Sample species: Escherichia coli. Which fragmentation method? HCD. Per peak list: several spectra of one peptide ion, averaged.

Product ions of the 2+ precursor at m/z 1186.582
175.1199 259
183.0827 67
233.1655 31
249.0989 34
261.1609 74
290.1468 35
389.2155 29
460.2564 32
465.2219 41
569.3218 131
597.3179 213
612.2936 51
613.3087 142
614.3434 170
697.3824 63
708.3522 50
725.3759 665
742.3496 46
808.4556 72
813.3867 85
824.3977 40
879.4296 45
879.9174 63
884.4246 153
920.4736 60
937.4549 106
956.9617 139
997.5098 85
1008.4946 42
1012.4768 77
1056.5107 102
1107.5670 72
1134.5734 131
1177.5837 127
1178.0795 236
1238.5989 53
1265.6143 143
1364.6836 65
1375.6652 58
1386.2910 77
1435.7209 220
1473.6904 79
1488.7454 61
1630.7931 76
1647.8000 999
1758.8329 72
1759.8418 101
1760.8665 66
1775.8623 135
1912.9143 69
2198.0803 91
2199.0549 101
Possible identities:
  IFAQHQPDAVMHLAAESHVDR, 99%
Modifications: none
Chemical formula: C103H158N32O31S
Explained intensity: 86%
From protein: dTDP-glucose 4,6-dehydratase 1 (rfbB, P37759)
Position in protein: 68-88
Organism: Escherichia coli
Annotated peaks:
175.1199,y1
233.1655,a2
261.1609,b2
290.1468,y2
389.2155,y3
460.2564,b4
465.2219,AQHQ internal
569.3218,a5
597.3179,b5
613.3087,y5
697.3824,a6
708.3522,b6-17
725.3759,b6
742.3496,y6
813.3867,y7
824.3977,y15^2+
879.4296,y16-18^2+
879.9174,y16-17^2+
884.4246,y8
937.4549,b8
956.9617,y17^2+
997.5098,y9
1008.4946,b9
1012.4768,y18-17^2+
1056.5107,y19^2+
1107.5670,b10
1134.5734,y10
1177.5837,precursor-18^2+
1178.0795,precursor-17^2+
1238.5989,b11
1265.6143,y11
1364.6836,y12
1375.6652,b12
1435.7209,y13
1488.7454,b13
1647.8000,y15
1758.8329,y16-17
1759.8418,y16-17 isotope
1760.8665,y16-17 2nd isotope
1775.8623,y16
1912.9143,y17